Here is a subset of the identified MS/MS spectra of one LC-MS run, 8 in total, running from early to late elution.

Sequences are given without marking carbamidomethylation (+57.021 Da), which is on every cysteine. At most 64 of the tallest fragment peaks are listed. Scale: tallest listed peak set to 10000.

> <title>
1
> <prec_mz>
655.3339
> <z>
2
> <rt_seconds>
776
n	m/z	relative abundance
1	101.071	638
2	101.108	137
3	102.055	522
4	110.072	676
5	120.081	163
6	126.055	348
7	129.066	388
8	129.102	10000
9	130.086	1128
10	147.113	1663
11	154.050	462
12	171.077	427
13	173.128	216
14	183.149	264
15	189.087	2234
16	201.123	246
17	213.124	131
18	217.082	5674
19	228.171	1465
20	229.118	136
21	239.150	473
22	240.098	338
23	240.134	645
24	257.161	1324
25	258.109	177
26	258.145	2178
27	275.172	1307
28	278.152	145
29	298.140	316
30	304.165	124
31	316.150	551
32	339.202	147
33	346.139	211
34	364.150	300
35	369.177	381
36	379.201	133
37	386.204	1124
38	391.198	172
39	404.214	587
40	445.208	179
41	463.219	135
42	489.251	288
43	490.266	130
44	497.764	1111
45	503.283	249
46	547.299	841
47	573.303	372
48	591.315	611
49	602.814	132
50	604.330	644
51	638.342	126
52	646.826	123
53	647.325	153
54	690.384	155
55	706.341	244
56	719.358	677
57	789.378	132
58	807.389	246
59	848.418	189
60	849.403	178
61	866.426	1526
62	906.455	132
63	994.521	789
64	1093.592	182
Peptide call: SEVKFDTVEQK
How sure: probable, 90%
Close rivals: none in contention
Bonds covered: 9 of 10
Fragment ions:
Imm-Q 101.071
Imm-K 101.108
Imm-E 102.055
Imm-F 120.081
y1-H2O 129.102
y1-NH3 130.086
y1 147.113
int. TV-CO 173.128
a2 189.087
int. TV 201.123
b2 217.082
int. VK 228.171
int. EV 229.118
int. EQ-H2O 240.098
y2-H2O 257.161
int. EQ 258.109
y2-NH3 258.145
y2 275.172
b3-H2O 298.140
b3 316.150
int. FDT-H2O 346.139
int. FDT 364.150
y3-H2O 386.204
int. KFD 391.198
y3 404.214
int. FDTV 463.219
y8-NH3++ 489.251
int. VKFD 490.266
y8++ 497.764
y4 503.283
y9++ 547.299
b5-H2O 573.303
b5 591.315
y10-H2O++ 602.814
y5 604.330
precursor-NH3++ 646.826
precursor-NH3++ isotope 647.325
b6 706.341
y6 719.358
b7-H2O 789.378
b7 807.389
y7-H2O 848.418
y7-NH3 849.403
y7 866.426
b8 906.455
y8 994.521
y9 1093.592

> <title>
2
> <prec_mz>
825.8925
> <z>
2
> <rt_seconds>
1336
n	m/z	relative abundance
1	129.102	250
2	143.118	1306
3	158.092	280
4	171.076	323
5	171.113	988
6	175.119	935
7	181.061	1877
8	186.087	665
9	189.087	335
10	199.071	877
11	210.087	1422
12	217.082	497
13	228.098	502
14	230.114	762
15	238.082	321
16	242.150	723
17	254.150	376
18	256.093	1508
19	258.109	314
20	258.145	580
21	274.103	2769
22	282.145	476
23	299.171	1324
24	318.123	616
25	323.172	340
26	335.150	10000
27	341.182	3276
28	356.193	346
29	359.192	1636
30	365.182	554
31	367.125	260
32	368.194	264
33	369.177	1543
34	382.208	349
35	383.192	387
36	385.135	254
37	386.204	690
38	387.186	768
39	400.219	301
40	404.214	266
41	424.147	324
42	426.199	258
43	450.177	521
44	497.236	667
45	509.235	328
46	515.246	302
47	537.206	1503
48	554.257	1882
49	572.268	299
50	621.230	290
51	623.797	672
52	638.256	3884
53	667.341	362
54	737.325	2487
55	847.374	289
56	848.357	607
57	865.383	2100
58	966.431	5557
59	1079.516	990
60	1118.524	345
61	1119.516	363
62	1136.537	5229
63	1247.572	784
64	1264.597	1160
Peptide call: ESGLQGLTQVTSDCR
How sure: confident, 99%
Close rivals: none in contention
Bonds covered: 13 of 14
Fragment ions:
int. GL-CO 143.118
y1-NH3 158.092
int. GL 171.113
y1 175.119
int. QG 186.087
a2 189.087
b2-H2O 199.071
b2 217.082
int. TQ 230.114
int. LQ 242.150
b3-H2O 256.093
int. SGL 258.145
b3 274.103
int. GLQ 299.171
y2-NH3 318.123
y2 335.150
int. GLQG 356.193
a4 359.192
b4-H2O 369.177
int. SGLQ 386.204
b4 387.186
int. QGLT 400.219
y3 450.177
b5-H2O 497.236
b5 515.246
y4 537.206
b6-H2O 554.257
b6 572.268
y5-NH3 621.230
y11-H2O++ 623.797
y5 638.256
b7-H2O 667.341
y6 737.325
y7-H2O 847.374
y7-NH3 848.357
y7 865.383
y8 966.431
y9 1079.516
y10-H2O 1118.524
y10-NH3 1119.516
y10 1136.537
y11-NH3 1247.572
y11 1264.597

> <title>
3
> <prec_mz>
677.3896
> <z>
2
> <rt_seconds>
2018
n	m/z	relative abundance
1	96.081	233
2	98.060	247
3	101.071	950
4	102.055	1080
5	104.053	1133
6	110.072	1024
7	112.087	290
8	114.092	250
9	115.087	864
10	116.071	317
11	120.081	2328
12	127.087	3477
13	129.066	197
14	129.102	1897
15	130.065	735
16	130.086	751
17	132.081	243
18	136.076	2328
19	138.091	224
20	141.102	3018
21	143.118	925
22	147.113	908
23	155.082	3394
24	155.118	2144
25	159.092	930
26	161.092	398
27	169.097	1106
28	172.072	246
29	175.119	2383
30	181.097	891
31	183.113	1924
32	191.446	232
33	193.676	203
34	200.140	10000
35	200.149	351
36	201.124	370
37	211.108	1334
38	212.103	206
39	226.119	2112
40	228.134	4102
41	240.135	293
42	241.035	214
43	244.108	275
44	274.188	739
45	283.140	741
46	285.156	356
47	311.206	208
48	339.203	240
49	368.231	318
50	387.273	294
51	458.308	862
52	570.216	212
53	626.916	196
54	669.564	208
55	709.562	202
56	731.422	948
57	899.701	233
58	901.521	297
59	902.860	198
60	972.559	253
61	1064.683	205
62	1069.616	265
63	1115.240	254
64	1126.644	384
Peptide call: NIGPAGICIAIVR
How sure: confident, 99%
Close rivals: none in contention
Bonds covered: 9 of 12
Fragment ions:
Imm-R-NH3 112.087
y1 175.119
a2 200.140
b2-NH3 211.108
int. GPA 226.119
b2 228.134
y2 274.188
int. GPAG 283.140
b3 285.156
int. IGPA 339.203
y3 387.273
y4 458.308
y6 731.422
y8 901.521
y9 972.559
y10 1069.616
y11 1126.644

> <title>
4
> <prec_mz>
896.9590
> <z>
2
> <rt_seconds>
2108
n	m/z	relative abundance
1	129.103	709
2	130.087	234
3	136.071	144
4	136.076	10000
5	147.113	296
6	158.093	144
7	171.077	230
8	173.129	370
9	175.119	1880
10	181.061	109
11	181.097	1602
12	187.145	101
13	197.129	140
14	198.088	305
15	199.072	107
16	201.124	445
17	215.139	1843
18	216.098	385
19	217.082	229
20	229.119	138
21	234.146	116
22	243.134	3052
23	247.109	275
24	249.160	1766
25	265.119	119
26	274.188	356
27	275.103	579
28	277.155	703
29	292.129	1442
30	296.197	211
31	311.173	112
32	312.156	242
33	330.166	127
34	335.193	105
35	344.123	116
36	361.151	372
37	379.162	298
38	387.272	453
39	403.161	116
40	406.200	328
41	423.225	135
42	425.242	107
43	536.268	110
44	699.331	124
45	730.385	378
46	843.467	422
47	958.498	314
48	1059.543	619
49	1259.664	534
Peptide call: LEYQSLTDINNDLVR
How sure: confident, 99%
Close rivals: none in contention
Bonds covered: 10 of 14
Fragment ions:
Imm-Y 136.076
y1-NH3 158.093
int. SL-CO 173.129
y1 175.119
int. QS-H2O 198.088
int. TD-H2O 199.072
int. SL 201.124
a2 215.139
int. QS 216.098
int. TD 217.082
int. DI 229.119
b2 243.134
y2 274.188
int. YQ 292.129
int. LTD-H2O 312.156
int. LTD 330.166
int. NND 344.123
int. YQS-H2O 361.151
int. YQS 379.162
y3 387.272
b3 406.200
y6 730.385
y7 843.467
y8 958.498
y9 1059.543
y11 1259.664

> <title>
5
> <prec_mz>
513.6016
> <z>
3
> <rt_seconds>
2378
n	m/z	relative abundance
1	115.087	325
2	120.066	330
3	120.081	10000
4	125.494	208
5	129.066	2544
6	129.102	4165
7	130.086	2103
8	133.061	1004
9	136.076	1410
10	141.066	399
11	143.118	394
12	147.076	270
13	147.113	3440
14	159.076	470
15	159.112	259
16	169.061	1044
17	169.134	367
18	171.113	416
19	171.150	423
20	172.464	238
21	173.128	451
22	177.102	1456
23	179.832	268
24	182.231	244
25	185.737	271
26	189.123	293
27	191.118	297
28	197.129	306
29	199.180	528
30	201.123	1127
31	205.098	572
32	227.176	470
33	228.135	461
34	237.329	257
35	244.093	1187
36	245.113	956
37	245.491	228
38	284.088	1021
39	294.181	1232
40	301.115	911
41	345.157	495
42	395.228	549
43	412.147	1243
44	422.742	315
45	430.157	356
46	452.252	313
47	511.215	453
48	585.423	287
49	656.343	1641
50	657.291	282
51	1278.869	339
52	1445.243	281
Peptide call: EGDQVQLIGFGTFK
How sure: confident, 99%
Close rivals: none in contention
Bonds covered: 7 of 13
Fragment ions:
Imm-F 120.081
y1-H2O 129.102
y1-NH3 130.086
int. IG-CO 143.118
y1 147.113
a2 159.076
b2-H2O 169.061
int. IG 171.113
int. GF-CO 177.102
int. LI-CO 199.180
int. GF 205.098
int. LI 227.176
int. QV 228.135
int. DQ 244.093
b3-H2O 284.088
y2 294.181
int. GDQ 301.115
y3 395.228
b4-H2O 412.147
b4 430.157
y4 452.252
b5-H2O 511.215
y6 656.343
b6 657.291

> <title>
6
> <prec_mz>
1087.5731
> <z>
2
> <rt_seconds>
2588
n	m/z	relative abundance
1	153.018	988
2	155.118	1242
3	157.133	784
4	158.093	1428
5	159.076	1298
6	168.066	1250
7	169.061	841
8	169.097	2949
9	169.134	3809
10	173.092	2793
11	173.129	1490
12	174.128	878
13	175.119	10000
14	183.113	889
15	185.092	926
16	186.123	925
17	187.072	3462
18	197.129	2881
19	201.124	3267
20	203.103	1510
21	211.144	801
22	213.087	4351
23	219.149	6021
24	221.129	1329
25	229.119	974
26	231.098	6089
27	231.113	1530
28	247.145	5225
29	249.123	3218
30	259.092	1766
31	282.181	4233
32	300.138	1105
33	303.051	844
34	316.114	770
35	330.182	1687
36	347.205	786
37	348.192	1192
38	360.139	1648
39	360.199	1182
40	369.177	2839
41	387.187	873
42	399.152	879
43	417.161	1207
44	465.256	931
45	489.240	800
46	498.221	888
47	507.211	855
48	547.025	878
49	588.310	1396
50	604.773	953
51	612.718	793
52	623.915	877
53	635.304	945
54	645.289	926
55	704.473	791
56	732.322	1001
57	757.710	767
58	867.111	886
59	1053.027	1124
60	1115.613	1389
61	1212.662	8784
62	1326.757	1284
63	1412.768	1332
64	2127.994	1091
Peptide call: VFTEEGVSIPVTVVEVEANR
How sure: probable, 90%
Close rivals: none in contention
Bonds covered: 9 of 19
Fragment ions:
y1-NH3 158.093
y1 175.119
a2 219.149
b2 247.145
int. EEG 316.114
b3-H2O 330.182
b3 348.192
int. TEE 360.139
y3 360.199
int. TEEG 417.161
y4 489.240
int. FTEE 507.211
y5 588.310
b6-H2O 645.289
y10 1115.613
y11 1212.662
y13 1412.768

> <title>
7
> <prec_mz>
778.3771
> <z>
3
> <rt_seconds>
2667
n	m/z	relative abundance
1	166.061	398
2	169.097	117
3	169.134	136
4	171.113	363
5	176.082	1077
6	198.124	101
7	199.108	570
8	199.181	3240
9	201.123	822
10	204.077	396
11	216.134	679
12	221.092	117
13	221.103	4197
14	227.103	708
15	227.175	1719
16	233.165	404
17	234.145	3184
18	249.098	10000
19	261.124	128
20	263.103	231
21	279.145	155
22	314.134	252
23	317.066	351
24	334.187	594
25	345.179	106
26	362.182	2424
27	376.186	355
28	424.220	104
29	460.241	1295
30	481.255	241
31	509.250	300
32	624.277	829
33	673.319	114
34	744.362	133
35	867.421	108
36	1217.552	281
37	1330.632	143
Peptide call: [-17.0265]-QHLFDISDEELRPYFPESK
How sure: probable, 90%
Close rivals: none in contention
Bonds covered: 7 of 18
Fragment ions:
int. PE-CO 199.108
int. IS 201.123
y2-H2O 216.134
a2 221.103
int. PE 227.103
y2 234.145
b2 249.098
int. PY 261.124
int. FD 263.103
int. PES 314.134
a3 334.187
y3-H2O 345.179
b3 362.182
int. LFD 376.186
y4 460.241
a4 481.255
b4 509.250
b5 624.277
y7 867.421
Apparently also in the isolation window: IIIGMDVAASEFYK (2+, m/z 778.91): b2 227.175, y5 673.319, y6 744.362, y11 1217.552, y12 1330.632

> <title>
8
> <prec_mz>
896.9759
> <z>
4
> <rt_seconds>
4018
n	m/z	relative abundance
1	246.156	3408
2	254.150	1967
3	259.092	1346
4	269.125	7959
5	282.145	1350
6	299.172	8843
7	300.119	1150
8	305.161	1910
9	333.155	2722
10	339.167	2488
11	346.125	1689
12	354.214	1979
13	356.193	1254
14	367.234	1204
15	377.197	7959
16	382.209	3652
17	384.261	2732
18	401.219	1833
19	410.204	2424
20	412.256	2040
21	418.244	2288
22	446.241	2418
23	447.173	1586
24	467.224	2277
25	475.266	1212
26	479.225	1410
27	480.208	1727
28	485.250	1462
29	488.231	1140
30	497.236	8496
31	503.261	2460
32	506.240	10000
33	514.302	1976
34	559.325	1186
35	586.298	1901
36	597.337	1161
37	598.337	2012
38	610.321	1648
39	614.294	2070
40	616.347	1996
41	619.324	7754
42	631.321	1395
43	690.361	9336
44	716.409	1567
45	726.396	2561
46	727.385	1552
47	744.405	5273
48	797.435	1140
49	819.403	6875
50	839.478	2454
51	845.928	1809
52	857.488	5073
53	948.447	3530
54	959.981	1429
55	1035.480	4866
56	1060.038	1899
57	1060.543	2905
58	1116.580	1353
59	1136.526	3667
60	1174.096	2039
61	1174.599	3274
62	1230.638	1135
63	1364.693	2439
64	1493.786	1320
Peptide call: IQGIGAGFIPGNLDLSLIDRVEAVTSEEAIEMAR
How sure: confident, 99%
Close rivals: none in contention
Bonds covered: 20 of 33
Fragment ions:
y2 246.156
int. EE 259.092
int. PGN 269.125
b3-NH3 282.145
b3 299.172
int. GAGF 333.155
int. SEE 346.125
int. QGIG 356.193
y3 377.197
int. IPGN 382.209
a4 384.261
y7++ 410.204
b4 412.256
int. TSEE 447.173
y4-H2O 488.231
int. PGNLD 497.236
y4 506.240
b7 597.337
int. PGNLDL 610.321
y5 619.324
y6 690.361
a8 716.409
b8-H2O 726.396
b8-NH3 727.385
b8 744.405
y7 819.403
b9-H2O 839.478
y15++ 845.928
b9 857.488
y8 948.447
y17++ 959.981
y9 1035.480
y19++ 1060.038
y19++ isotope 1060.543
y20++ 1116.580
y10 1136.526
y21++ 1174.096
y21++ isotope 1174.599
y22++ 1230.638
y25++ 1364.693

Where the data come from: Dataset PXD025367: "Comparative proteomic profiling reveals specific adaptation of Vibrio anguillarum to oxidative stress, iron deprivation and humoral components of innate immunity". Sample origin: Vibrio anguillarum. Digestion was done with trypsin. Acquired on Q Exactive with HCD.